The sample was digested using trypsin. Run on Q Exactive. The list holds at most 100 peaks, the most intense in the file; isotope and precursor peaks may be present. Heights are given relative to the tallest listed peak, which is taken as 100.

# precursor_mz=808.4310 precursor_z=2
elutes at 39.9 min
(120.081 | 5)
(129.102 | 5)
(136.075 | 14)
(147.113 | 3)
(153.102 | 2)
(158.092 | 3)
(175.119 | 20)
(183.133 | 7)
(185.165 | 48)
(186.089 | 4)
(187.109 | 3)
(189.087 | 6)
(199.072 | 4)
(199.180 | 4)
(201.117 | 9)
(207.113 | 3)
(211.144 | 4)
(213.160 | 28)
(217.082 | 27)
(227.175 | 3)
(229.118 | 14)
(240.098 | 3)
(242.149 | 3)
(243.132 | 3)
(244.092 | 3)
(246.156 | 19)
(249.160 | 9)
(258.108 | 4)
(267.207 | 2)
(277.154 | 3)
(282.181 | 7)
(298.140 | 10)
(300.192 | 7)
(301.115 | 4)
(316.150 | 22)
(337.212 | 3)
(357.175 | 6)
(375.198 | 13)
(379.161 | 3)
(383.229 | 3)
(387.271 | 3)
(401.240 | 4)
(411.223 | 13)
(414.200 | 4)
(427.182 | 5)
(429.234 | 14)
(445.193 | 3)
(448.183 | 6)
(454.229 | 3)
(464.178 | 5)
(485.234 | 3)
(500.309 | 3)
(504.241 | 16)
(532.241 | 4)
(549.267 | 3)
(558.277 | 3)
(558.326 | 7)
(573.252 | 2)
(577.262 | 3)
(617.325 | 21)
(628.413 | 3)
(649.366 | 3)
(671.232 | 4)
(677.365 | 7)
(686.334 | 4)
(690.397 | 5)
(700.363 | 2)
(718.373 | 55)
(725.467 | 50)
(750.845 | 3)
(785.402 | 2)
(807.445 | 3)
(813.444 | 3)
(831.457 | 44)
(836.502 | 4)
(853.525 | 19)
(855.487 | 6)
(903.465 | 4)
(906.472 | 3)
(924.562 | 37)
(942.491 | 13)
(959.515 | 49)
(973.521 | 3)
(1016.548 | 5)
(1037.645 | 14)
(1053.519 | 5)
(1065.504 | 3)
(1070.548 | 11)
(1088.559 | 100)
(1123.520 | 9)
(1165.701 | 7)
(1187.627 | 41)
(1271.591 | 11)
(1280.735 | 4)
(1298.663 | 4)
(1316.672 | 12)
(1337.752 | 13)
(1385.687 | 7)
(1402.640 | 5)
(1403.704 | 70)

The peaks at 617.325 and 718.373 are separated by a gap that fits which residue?
Here the gap is 101.048, a match for threonine (T) with its residue mass of 101.048.

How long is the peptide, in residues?
It contains 14 residues.

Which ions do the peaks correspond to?
y1 +R (175.12) | y2 +A (246.16) | y3 +E (375.20) | y4 +E (504.24) | y5 +L (617.33) | y6 +T (718.37) | y7 +L (831.46) | y8 +Q (959.52) | y9 +E (1088.56) | y10 +V (1187.63) | y11 +E (1316.67) | y12 +S (1403.70) | b2 +LV (213.16) | b3 +S (300.19) | b4 +E (429.23) | b7 +VEQ (785.40) | y1-NH3 (158.09) | y6-H2O (700.36) | y7-H2O (813.44) | y8-NH3 (942.49) | y9-H2O (1070.55) | y11-H2O (1298.66) | y12-H2O (1385.69) | b3-H2O (282.18) | b4-H2O (411.22) | a2 (185.17) | a4 (401.24) | internal VS (187.11) | internal SE-CO (189.09) | internal SE-H2O (199.07) | internal SE (217.08) | internal EV (229.12) | internal EQ-H2O (240.10) | internal QL (242.15) | internal LE (243.13) | internal EQ (258.11) | internal VSE-H2O (298.14) | internal VSE (316.15) | internal VEQ (357.18) | internal SEVE (445.19)

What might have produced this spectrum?
LVSEVEQLTLEEAR
How sure: 99%
Other candidates: none close
Likely interfering peptide: IYGDQLAQPGAIIVR/2 at m/z 807.46, with b2 (277.15) | y3 (387.27) | b5 (577.26) | y6 (628.41) | y7 (725.47) | y8 (853.53) | y9 (924.56) | y10 (1037.65) | y11 (1165.70) | y12 (1280.74) | y13 (1337.75)